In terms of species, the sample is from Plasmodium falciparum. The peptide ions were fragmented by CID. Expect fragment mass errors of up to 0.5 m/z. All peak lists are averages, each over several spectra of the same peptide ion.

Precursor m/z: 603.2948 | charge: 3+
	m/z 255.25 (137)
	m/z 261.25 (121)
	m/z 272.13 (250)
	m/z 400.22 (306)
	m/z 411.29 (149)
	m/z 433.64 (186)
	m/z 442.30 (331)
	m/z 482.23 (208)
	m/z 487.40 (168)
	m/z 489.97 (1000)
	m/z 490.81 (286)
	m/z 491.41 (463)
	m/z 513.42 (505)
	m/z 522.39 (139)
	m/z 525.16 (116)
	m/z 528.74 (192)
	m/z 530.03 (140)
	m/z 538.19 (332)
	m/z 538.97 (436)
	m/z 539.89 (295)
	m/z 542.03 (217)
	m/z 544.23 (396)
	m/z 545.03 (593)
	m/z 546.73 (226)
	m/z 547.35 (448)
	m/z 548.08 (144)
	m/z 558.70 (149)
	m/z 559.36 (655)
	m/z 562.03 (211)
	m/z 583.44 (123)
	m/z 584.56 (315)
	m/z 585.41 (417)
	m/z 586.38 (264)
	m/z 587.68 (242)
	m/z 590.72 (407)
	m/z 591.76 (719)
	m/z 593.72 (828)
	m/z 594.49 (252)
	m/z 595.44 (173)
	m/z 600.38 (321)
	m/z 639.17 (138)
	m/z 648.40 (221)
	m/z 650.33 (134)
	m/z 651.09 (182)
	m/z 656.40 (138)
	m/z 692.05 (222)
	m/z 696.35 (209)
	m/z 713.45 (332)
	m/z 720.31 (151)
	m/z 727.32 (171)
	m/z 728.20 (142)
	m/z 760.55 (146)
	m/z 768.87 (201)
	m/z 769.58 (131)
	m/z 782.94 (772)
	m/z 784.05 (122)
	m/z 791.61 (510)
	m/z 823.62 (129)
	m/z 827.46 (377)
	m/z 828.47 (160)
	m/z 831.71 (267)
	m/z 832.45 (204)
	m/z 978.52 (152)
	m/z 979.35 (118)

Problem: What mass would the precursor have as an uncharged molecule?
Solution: 1806.863 Da, calculated as (m/z − 1.00728) × 3.

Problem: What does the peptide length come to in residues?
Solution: Length: 15 residues.

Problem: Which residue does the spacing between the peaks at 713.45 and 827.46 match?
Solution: A difference of 114.01 is observed; it matches asparagine (N), residue mass 114.04.

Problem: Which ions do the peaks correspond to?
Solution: 272.13 -> y2 +PR | 400.22 -> y3 +Q | 513.42 -> y4 +I | 600.38 -> y5 +S | 713.45 -> y6 +L | 827.46 -> y7 +N | 650.33 -> y11 2+ | 433.64 -> b7 2+ | 491.41 -> b8 2+ +D | 648.40 -> b11 2+ +NLS | 692.05 -> y12-H3PO4 2+ | 791.61 -> y14-H3PO4 2+ | 411.29 -> b4-H3PO4 | 442.30 -> b8-H3PO4 2+ | 482.23 -> b8-H2O 2+ | 255.25 -> b4 2+ or y2-NH3 | 768.87 -> b13 2+ or b14-H3PO4 2+ | 828.47 -> y7 iso1

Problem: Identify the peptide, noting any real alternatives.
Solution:
1. KQAT(ph)KNDDNLSIQPR: 0.99

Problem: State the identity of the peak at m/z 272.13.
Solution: m/z 272.13 = y2; the last 2 residues (PR), charge 1+.

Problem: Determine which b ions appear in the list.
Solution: b7, b8 and b11.

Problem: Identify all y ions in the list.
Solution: y2, y3, y4, y5, y6, y7 and y11.